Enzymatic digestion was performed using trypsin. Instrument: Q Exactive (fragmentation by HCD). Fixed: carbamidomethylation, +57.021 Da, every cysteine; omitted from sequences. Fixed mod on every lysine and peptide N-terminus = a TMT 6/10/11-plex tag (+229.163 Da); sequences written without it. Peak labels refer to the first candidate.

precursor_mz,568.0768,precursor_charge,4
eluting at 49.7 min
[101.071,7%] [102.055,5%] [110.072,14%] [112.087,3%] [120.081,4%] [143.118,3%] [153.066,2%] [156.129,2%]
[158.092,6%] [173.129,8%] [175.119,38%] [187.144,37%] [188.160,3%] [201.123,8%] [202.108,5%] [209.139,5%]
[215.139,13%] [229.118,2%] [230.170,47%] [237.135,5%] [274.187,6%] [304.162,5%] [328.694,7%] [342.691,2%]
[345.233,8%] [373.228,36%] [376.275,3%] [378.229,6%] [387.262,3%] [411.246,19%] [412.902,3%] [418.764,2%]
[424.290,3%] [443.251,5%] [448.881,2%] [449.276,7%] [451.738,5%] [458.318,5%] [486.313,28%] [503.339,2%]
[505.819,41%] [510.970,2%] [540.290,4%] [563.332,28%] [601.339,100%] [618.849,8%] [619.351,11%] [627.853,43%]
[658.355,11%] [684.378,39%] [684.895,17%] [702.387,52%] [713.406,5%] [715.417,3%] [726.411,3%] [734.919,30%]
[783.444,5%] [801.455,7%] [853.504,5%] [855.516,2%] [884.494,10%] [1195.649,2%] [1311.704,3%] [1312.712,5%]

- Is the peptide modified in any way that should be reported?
  Yes, methylation on E1.

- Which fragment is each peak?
  - Imm-E, 102.055
- Imm-H, 110.072
- Imm-R-NH3, 112.087
- y1-NH3, 158.092
- internal TV-CO, 173.129
- y1, 175.119
- internal TL-CO, 187.144
- internal TV, 201.123
- internal HV-CO, 209.139
- internal TL, 215.139
- internal LD, 229.118
- tag ion, 230.170
- internal HV, 237.135
- y2, 274.187
- a1, 345.233
- b1, 373.228
- y3, 411.246
- internal VTLE, 443.251
- y5^2+, 449.276
- a2, 458.318
- b2, 486.313
- y6^2+, 505.819
- y4, 540.290
- y7^2+, 563.332
- b3, 601.339
- y8-H2O^2+, 618.849
- y8-H2O^2+ 13C, 619.351
- y8^2+, 627.853
- b4-H2O, 684.378
- b4, 702.387
- internal EDIK, 715.417
- y10-NH3^2+, 726.411
- y10^2+, 734.919
- b5-H2O, 783.444
- b5, 801.455
- b6-H2O, 884.494

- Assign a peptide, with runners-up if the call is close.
    E[Methyl]LDTVTLEDIKEHVR: good, 90%

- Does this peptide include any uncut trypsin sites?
  The number of missed sites is 1: after K11.

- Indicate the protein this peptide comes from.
  26S proteasome non-ATPase regulatory subunit 3 (Psmd3, P14685), residues 62 to 76.